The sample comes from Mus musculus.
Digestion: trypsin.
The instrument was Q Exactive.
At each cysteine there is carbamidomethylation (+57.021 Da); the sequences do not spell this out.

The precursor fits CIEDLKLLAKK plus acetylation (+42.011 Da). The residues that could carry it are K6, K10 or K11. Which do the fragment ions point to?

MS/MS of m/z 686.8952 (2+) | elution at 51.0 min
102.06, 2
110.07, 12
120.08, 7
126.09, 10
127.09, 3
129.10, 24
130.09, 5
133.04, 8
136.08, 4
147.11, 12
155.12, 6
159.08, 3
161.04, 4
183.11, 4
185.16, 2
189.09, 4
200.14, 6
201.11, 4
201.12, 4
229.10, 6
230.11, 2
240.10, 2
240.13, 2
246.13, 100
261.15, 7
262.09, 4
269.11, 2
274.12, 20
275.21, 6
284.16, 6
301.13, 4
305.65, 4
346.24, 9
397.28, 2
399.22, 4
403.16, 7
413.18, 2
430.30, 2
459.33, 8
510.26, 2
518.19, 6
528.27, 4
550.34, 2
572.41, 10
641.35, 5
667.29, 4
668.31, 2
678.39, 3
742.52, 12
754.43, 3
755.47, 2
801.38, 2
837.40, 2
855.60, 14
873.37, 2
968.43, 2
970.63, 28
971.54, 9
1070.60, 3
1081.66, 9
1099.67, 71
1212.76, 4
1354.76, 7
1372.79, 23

ion(s): y3 at 346.24, y4 at 459.33 and y5 at 572.41 | fits: K6 | does not fit: K10. Supporting ion data: y1 at 147.11, y3 at 346.24 and y5 at 572.41. Fit: K6, not K11. Position of the modification: K6. Written out: CIEDLK(ac)LLAKK.

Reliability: firm, 99%
Marked peaks:
- immonium E, 102.06
- immonium K(ac)-NH3, 126.09
- y1-H2O, 129.10
- y1-NH3, 130.09
- a1, 133.04
- y1, 147.11
- AK internal, 200.14
- a2, 246.13
- b2, 274.12
- y2, 275.21
- y3, 346.24
- LK(ac)L internal, 397.28
- DLK(ac) internal, 399.22
- b3, 403.16
- y4, 459.33
- b4, 518.19
- EDLK(ac) internal, 528.27
- y9++, 550.34
- y5, 572.41
- prec-NH3++, 678.39
- y6, 742.52
- b6, 801.38
- y7, 855.60
- y8, 970.63
- y9-H2O, 1081.66
- y9, 1099.67
- y10, 1212.76
- prec, 1372.79